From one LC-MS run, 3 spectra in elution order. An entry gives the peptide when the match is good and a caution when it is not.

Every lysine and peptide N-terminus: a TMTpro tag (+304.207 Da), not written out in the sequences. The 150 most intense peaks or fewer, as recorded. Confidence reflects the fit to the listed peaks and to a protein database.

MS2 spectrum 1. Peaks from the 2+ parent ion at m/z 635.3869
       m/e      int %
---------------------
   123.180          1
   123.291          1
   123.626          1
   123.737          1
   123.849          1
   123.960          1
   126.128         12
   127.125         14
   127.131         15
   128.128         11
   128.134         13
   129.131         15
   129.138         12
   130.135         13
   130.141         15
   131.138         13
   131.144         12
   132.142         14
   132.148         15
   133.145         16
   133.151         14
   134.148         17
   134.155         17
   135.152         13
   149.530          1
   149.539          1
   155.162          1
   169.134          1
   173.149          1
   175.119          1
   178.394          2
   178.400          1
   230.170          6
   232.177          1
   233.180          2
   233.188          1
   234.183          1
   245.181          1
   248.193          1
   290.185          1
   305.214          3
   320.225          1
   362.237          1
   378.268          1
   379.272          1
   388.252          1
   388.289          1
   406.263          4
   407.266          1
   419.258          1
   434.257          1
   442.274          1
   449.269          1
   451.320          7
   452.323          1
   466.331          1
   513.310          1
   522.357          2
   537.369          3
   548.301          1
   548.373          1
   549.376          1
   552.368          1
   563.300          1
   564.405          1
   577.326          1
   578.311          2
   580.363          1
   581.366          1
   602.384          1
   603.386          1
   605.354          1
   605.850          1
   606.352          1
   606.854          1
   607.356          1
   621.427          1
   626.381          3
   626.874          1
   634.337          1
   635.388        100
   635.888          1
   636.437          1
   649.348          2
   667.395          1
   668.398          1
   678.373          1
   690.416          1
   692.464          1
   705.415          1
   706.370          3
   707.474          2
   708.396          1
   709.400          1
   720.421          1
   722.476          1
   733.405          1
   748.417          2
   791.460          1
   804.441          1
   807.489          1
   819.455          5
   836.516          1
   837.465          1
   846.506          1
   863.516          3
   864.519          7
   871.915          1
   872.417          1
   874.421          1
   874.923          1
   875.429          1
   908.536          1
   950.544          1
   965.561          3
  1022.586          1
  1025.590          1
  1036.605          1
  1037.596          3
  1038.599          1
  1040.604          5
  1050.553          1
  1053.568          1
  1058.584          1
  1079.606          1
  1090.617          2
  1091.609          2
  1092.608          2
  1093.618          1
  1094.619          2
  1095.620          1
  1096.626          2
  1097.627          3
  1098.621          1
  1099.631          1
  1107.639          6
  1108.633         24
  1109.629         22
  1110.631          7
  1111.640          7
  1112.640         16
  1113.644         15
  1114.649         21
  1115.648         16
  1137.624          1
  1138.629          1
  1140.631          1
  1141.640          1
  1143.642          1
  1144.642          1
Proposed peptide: GDTAGIK (prob. 0.50)
Fragment annotation: reporter = 126.128, reporter = 127.125, reporter = 127.131, reporter = 128.128, reporter = 128.134, reporter = 129.131, reporter = 129.138, reporter = 130.135, reporter = 130.141, reporter = 131.138, reporter = 131.144, reporter = 132.142, reporter = 132.148, reporter = 133.145, reporter = 133.151, reporter = 134.148, reporter = 134.155, reporter = 135.152, tag ion = 305.214, b1+ = 362.237, y5-H2O++ = 388.252, a2+ = 449.269, y1+ = 451.320, y1+ isotope = 452.323, y2+ = 564.405, b3+ = 578.311, y3+ = 621.427, parent-H2O++ = 626.381, parent-NH3++ = 626.874, parent++ = 635.388, parent++ isotope = 635.888, b4+ = 649.348, a5+ = 678.373, y4+ = 692.464, b5+ = 706.370, a6+ = 791.460, b6+ = 819.455, y6+ = 908.536

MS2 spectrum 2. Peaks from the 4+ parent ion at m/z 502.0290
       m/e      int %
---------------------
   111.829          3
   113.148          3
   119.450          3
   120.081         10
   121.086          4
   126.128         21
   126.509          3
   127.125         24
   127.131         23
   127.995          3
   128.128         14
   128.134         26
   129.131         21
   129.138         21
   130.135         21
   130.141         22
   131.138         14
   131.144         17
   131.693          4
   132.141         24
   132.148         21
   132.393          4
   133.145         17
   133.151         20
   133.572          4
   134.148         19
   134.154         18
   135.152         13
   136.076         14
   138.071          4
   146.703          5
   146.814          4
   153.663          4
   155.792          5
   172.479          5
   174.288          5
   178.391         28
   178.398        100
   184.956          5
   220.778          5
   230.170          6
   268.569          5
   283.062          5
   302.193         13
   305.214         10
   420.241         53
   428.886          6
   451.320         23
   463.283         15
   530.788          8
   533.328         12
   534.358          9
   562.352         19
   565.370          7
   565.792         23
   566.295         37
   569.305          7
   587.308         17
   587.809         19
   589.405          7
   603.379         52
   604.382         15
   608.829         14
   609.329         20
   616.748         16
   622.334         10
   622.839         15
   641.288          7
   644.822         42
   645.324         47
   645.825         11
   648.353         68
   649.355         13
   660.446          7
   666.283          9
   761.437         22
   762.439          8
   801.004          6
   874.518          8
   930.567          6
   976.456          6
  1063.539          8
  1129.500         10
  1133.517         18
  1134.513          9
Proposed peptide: none found

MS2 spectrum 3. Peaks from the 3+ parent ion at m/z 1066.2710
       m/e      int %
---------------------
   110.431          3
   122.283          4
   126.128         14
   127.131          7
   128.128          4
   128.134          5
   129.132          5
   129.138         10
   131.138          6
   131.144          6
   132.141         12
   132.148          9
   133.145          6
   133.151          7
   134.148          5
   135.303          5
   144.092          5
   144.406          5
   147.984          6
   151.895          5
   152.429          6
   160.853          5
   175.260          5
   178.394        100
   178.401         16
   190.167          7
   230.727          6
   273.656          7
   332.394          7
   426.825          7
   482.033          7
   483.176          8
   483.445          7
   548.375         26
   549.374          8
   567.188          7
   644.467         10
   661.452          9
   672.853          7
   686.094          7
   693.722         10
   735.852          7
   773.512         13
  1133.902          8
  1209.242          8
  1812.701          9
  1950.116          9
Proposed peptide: not identified

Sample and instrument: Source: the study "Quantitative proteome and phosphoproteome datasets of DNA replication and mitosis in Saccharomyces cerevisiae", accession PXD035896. The sample analysed here came from Saccharomyces cerevisiae. Conditions of this sample: strain: W303; material: cells; genotype: wild type; medium: YEPD (yeast extract, peptone, glucose); method: TMT isobaric labelling. Digest: trypsin. Frag. method: HCD.